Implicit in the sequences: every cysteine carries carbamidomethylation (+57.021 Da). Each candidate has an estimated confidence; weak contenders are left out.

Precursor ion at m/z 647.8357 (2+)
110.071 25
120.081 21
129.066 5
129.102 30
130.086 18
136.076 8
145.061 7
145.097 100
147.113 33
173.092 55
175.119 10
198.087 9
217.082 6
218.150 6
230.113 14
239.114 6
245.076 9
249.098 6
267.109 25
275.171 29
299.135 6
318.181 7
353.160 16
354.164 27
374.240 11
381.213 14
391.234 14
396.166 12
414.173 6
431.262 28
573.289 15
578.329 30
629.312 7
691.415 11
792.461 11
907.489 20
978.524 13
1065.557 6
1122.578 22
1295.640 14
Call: TAGSADTLFGVGAK
Assignment confidence: very strong
Precursor mass error: +0.3 ppm
Explained intensity: 69%
Bond coverage: 12 of 13
Neutral mass: 1293.657 Da
Order taken from the database: T1-A2
Fragment matches: 120.08: imm F; 129.07: int. AG; 129.10: y1-H2O; 130.09: y1-NH3; 145.06: int. GS; 145.10: a2; 147.11: y1; 173.09: b2; 217.08: int. DT; 218.15: y2; 230.11: b3; 275.17: y3; 299.14: b4-H2O; 318.18: int. LFG; 374.24: y4; 431.26: y5; 578.33: y6; 691.42: y7; 792.46: y8; 907.49: y9; 978.52: y10; 1065.56: y11; 1122.58: y12

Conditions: Organisms in this study: Spodoptera frugiperda and Trichoplusia ni. Sample details: strain: Sf21; material: cells; extract: tryptic peptides, high pH reversed-phase prefractionated; method: MaxQuant Andromeda peak list, HCD FTMS. The peptides come from proteins digested with trypsin. Fragments with a clear isotope pattern were recalculated as singly charged ions.